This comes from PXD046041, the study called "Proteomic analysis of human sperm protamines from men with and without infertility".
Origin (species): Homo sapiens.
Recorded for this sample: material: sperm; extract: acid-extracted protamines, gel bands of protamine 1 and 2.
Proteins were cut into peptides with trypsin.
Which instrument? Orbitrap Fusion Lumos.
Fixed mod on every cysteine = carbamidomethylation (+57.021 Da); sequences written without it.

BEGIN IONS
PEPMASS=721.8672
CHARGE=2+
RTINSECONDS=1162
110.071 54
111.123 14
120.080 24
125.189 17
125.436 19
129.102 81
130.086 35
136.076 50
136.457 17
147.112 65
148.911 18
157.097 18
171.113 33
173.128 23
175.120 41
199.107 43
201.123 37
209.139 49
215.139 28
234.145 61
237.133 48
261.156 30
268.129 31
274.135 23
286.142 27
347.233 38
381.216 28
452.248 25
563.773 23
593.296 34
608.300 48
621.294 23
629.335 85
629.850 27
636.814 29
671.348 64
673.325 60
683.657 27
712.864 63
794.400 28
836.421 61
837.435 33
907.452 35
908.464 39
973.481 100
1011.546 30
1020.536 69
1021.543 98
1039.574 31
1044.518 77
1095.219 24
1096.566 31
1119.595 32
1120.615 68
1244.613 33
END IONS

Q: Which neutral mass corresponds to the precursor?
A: In daltons, 1441.720, from (m/z − 1.00728) × 2.

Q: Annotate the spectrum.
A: 147.112 y_1 | 234.145 y_2 | 347.233 y_3 | 608.300 y_5 | 836.421 y_7 | 973.481 y_8 | 1044.518 y_9 | 1244.613 y_11 | 671.348 y_12++ | 199.107 b_2 | 286.142 b_3 | 129.102 y_1-H2O | 130.086 y_1-NH3 | 268.129 b_3-H2O | 381.216 b_4-H2O | 452.248 b_5-H2O | 171.113 a_2 | 712.864 parent-H2O++ | 110.071 H immonium

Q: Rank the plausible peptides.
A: TPSLAHLDTCLSK (confident)

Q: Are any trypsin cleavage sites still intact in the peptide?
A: The peptide contains none.

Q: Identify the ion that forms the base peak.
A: m/z 973.481 is identified as y_8, representing the last 8 residues (HLDTCLSK), charge 1+.